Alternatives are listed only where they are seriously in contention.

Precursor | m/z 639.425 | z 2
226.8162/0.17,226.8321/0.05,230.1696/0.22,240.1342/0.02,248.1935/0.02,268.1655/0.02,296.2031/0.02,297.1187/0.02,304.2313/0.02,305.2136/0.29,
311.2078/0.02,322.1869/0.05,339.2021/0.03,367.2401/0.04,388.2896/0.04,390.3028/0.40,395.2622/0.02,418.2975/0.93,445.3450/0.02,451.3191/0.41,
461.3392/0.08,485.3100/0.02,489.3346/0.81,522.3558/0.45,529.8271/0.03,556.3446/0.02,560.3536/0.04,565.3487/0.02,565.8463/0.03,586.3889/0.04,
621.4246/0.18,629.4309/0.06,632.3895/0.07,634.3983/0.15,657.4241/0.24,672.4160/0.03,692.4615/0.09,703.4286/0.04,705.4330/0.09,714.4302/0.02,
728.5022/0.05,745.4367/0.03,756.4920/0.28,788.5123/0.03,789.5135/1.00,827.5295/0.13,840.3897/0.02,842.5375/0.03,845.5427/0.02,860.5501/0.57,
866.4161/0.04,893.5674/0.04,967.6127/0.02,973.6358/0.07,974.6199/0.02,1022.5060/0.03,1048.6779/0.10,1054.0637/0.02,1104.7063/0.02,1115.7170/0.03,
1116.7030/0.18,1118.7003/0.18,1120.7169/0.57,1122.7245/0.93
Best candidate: [TMTpro]-IAPAVAK[TMTpro]
Probability: 0.99
Modified residues: a TMTpro tag on the N-terminus and a TMTpro tag on K7
Bonds covered: 6 of 6
Explained peaks: y5 (789.5135) | b1 (418.2975) | b2 (489.3346) | y6 (860.5501) | y2 (522.3558) | y1 (451.3191) | a1 (390.3028) | tag ion (305.2136) | b5 (756.4920) | b4 (657.4241) | y3 (621.4246) | b6 (827.5295) | y4 (692.4615) | a2 (461.3392) | a4 (629.4309) | a5 (728.5022) | b3 (586.3889) | internal APAV (339.2021) | internal PAV (268.1655) | y5²⁺ (395.2622) | internal APA (240.1342)

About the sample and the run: Proteins were digested with trypsin. The experiment used Orbitrap Fusion Lumos as its mass spectrometer.